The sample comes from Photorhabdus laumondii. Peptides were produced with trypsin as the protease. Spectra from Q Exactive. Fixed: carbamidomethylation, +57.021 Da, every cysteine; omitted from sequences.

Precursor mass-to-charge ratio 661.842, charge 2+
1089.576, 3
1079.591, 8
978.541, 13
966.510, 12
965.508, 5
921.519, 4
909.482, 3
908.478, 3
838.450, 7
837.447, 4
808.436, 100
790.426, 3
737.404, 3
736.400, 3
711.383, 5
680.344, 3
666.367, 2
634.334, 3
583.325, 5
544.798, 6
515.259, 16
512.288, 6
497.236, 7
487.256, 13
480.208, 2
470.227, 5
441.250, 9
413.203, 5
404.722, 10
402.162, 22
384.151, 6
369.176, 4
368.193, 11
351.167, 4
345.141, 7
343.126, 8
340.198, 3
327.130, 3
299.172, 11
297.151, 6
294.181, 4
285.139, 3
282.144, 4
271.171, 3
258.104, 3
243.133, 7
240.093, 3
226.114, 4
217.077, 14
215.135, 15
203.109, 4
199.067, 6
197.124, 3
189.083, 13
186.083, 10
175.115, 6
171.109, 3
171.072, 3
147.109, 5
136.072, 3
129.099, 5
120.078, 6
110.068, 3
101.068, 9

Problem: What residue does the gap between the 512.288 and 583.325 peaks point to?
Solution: It works out to 71.037, which fits alanine (A) (residue mass 71.037).

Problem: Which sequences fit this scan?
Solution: SEQGLPGAAAFFK [secure, 99%]

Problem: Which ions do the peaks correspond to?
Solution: y2 = 294.181; y3 = 441.250; y4 = 512.288; y5 = 583.325; y7 = 711.383; y8 = 808.436; y8++ = 404.722; y9 = 921.519; y10 = 978.541; b3 = 345.141; b4 = 402.162; y1-H2O = 129.099; y11-NH3 = 1089.576; b3-H2O = 327.130; b4-H2O = 384.151; b5-H2O = 497.236; int. PGA = 226.114; int. EQ = 258.104; int. PGAA = 297.151; int. QGL = 299.172; int. PGAAA = 368.193; int. PGAAAF = 515.259; imm Q = 101.068

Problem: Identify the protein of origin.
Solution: Ferritin (ftnA, A0A6L9JW57), residues 32 to 44.

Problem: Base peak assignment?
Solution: m/z: 808.436 | Ion: y8 | Description: the last 8 residues (PGAAAFFK), charge 1+

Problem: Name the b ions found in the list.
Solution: b3 and b4.

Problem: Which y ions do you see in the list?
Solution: y2, y3, y4, y5, y7, y8, y9 and y10.